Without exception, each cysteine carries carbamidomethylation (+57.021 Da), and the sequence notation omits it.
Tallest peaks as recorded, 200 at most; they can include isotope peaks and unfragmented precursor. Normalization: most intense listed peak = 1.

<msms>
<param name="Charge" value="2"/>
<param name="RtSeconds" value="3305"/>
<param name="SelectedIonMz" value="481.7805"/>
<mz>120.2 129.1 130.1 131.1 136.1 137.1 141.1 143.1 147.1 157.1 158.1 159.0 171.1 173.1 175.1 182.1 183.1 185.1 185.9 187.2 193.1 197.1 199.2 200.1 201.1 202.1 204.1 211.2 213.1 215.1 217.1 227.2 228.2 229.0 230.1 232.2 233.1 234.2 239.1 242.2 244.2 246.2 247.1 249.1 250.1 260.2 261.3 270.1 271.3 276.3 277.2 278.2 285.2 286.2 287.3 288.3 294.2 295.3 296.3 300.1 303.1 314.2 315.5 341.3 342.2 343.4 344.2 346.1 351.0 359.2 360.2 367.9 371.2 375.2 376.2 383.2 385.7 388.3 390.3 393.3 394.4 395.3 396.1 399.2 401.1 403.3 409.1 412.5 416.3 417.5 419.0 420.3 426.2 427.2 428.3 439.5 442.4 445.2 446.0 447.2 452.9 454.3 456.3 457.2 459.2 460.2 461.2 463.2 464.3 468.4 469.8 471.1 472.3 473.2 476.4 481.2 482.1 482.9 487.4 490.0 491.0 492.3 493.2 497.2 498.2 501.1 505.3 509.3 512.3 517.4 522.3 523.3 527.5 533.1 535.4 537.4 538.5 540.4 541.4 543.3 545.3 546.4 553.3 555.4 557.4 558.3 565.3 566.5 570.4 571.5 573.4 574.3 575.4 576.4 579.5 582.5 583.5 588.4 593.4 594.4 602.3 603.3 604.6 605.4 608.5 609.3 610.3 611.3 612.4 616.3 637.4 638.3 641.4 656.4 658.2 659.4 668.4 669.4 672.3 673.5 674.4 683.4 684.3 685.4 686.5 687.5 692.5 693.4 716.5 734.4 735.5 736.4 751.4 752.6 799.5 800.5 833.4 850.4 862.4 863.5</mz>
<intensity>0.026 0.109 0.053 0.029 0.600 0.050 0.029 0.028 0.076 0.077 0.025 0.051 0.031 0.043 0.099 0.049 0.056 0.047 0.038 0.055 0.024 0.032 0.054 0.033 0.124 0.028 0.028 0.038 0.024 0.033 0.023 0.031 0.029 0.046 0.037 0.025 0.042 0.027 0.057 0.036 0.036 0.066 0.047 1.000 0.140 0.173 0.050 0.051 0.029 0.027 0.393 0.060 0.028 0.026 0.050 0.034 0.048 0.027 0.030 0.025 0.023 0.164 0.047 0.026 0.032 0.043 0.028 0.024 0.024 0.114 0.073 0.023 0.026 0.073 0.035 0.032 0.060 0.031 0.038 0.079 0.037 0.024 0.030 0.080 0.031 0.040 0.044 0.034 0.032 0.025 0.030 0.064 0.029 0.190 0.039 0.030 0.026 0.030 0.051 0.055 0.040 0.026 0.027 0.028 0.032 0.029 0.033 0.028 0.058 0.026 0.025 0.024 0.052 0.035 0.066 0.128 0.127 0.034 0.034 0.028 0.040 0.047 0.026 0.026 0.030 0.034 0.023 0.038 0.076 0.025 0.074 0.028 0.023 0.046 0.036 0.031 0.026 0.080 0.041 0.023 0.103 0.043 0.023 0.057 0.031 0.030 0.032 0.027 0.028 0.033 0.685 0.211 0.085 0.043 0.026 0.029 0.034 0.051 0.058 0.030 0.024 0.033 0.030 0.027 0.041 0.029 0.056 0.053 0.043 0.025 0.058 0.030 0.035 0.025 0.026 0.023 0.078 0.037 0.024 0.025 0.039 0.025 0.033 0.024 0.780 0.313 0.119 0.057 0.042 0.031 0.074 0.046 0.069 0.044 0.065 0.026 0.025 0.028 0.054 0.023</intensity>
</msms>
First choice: YILPTDLK
Certainty: 99%
Alternative assignments: none found
Modifications: none
Formula: C46H75N9O13
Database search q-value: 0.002
Observed mass: 961.546 Da
Residues the ladder does not order: Y1-I2, L7-K8
What each peak is:
- y1-H2O+, 129.1
- a2+, 249.1
- y2+, 260.2
- b2+, 277.2
- y3+, 375.2
- b4+, 487.4
- y5+, 573.4
- y5+ isotope, 574.3
- b5+, 588.4
- y6+, 686.5
- y6+ isotope, 687.5

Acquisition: Enzyme used for proteolysis: trypsin. Tandem mass spectra were obtained on Orbitrap Fusion by means of HCD fragmentation. Fragment tolerance: 0.5 m/z.